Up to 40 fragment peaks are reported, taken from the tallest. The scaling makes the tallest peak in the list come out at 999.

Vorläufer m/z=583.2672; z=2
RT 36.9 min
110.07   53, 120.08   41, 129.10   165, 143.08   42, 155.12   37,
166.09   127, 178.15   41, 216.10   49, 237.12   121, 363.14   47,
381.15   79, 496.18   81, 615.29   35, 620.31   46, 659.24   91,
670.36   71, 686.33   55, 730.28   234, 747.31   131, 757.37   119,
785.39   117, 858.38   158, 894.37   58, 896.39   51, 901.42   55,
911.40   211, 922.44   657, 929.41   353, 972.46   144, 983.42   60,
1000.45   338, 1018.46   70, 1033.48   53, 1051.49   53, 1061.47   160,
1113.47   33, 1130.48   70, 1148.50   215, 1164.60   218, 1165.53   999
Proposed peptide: NEHDYAKAAF
Estimated confidence: 0.99
Modifications: none | Calculated monoisotopic mass: 1164.5200 Da | Mass error: -0.1 ppm | Matched intensity: 74% | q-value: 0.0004 | Species: Homo sapiens | Measured neutral mass: 1164.520 Da | Order not shown by the fragments: none
Explained peaks:
p: 1165.53
y8: 922.44
b8: 929.41
b9: 1000.45
b6: 730.28
b8-H2O: 911.40
b7: 858.38
a9: 972.46
y1: 166.09
y2: 237.12
y7: 785.39
b5: 659.24
b4: 496.18
b3: 381.15
y6: 670.36
b9-NH3: 983.42
a8: 901.42
immonium H: 110.07
y9: 1051.49
y9-H2O: 1033.48
a2: 216.10
b3-H2O: 363.14
int. AA: 143.08
immonium F: 120.08

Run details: Source organism: Homo sapiens. Sample details: strain: HCT116; material: colon cancer cells. No protease was used to prepare these peptides. Spectrometer: Orbitrap Fusion Lumos.